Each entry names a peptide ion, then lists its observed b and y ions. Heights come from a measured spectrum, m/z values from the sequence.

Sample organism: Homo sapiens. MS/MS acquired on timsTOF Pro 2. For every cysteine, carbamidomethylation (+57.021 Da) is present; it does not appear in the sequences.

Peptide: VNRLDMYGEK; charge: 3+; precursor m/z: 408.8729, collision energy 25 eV
- 563.271 | 100 <y9²⁺>,
- 598.331 | 71 <b5>,
- 496.240 | 63 <y4>,
- 855.392 | 58 <y7>,
- 627.281 | 46 <y5>,
- 333.177 | 35 <y3>,
- 314.144 | 32 <y5²⁺>,
- 276.155 | 19 <y2>,
- 483.304 | 9 <b4>

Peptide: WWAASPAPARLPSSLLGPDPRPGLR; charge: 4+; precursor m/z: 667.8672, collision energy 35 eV
- 348.219 | 100 <y6²⁺>,
- 442.277 | 40 <y4>,
- 987.515 | 22 <b19²⁺>,
- 639.370 | 22 <y12²⁺>,
- 598.378 | 20 <y5>,
- 539.312 | 18 <y10²⁺>,
- 444.203 | 11 <b3>,
- 1207.637 | 10 <b11>,
- 1162.619 | 9 <b22²⁺>,
- 299.693 | 8 <y5²⁺>,
- 731.412 | 8 <y14²⁺>,
- 907.511 | 8 <y8>,
- 373.166 | 5 <b2>,
- 695.431 | 4 <y6>

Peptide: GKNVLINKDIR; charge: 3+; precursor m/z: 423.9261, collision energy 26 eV
- 288.203 | 100 <y2>,
- 645.368 | 61 <y5>,
- 758.452 | 46 <y6>,
- 436.272 | 43 <y7²⁺>,
- 323.188 | 42 <y5²⁺>,
- 625.403 | 41 <b6>,
- 871.536 | 39 <y7>,
- 531.325 | 36 <y4>,
- 403.230 | 35 <y3>,
- 300.167 | 28 <b3>,
- 186.124 | 26 <b2>,
- 399.235 | 15 <b4>,
- 512.319 | 9 <b5>,
- 739.446 | 8 <b7>

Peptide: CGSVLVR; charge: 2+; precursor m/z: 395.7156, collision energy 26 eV
- 387.271 | 100 <y3>,
- 175.119 | 58 <y1>,
- 573.372 | 51 <y5>,
- 630.393 | 51 <y6>,
- 486.340 | 32 <y4>,
- 305.091 | 29 <b3>,
- 404.160 | 28 <b4>,
- 274.187 | 18 <y2>,
- 517.244 | 7 <b5>

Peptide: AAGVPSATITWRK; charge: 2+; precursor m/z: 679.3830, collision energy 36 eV
- 299.171 | 100 <b4>,
- 1059.595 | 66 <y9>,
- 804.473 | 37 <y6>,
- 962.542 | 22 <y8>,
- 554.293 | 16 <b7>,
- 703.425 | 16 <y5>,
- 1215.684 | 16 <y11>,
- 590.341 | 7 <y4>,
- 875.510 | 7 <y7>

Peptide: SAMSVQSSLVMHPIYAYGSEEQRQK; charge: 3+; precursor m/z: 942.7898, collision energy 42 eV
- 1225.610 | 100 <y21²⁺>,
- 784.889 | 69 <y13²⁺>,
- 918.939 | 69 <y15²⁺>,
- 1112.047 | 59 <y19²⁺>,
- 290.117 | 58 <b3>,
- 476.217 | 58 <b5>,
- 1025.015 | 53 <y17²⁺>,
- 1176.076 | 53 <y20²⁺>,
- 1269.126 | 52 <y22²⁺>,
- 1069.998 | 50 <b20²⁺>,
- 968.473 | 49 <y16²⁺>,
- 1276.599 | 49 <b23²⁺>,
- 604.276 | 42 <b6>,
- 377.149 | 41 <b4>,
- 1568.770 | 40 <y13>,
- 559.331 | 28 <y4>,
- 1068.531 | 28 <y18²⁺>,
- 734.868 | 23 <b14²⁺>,
- 817.416 | 21 <y6>,
- 1631.792 | 20 <b15>,
- 1195.570 | 13 <y10>,
- 1340.628 | 13 <b24²⁺>,
- 853.418 | 10 <y14²⁺>

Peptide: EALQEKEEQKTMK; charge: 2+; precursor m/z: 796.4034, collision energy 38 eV
- 1021.535 | 100 <y8>,
- 278.153 | 65 <y2>,
- 828.410 | 65 <b7>,
- 635.354 | 60 <y5>,
- 379.201 | 59 <y3>,
- 764.397 | 38 <y6>,
- 1278.636 | 26 <y10>,
- 442.230 | 25 <b4>,
- 571.272 | 24 <b5>,
- 699.367 | 13 <b6>,
- 1150.577 | 11 <y9>